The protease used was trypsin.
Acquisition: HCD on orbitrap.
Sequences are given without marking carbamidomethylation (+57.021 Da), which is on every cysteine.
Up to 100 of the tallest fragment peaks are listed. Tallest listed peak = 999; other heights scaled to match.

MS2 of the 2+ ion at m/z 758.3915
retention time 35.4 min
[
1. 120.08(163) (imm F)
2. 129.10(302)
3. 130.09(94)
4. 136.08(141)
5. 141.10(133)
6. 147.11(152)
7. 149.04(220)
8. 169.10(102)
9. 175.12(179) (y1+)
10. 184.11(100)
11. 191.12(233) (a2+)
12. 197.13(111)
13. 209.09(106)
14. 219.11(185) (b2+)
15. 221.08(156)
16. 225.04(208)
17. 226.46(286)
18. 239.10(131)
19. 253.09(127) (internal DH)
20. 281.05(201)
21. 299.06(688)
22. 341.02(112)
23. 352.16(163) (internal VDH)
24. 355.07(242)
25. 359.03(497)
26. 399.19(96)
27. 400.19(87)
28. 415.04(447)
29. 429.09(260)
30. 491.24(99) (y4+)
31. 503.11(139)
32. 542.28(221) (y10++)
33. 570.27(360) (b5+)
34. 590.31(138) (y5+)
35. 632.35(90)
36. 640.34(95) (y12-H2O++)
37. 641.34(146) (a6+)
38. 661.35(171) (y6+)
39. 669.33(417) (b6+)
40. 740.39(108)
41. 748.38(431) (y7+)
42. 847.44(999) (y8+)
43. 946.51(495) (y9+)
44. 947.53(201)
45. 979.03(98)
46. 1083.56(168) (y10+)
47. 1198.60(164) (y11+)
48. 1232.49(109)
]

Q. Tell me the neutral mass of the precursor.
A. The value is 1514.768 Da, the product of (m/z − 1.00728) and 2.

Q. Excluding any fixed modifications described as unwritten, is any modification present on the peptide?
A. No, there is none to report.

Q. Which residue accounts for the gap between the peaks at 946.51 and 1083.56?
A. A gap of 137.05 fits histidine (H), residue mass 137.06.

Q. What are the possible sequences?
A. {"AFVDHVVSAVGMQR": 0.99}

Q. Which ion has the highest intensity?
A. m/z 847.44 is due to y8+, that is, the last 8 residues (VSAVGMQR), charge 1+.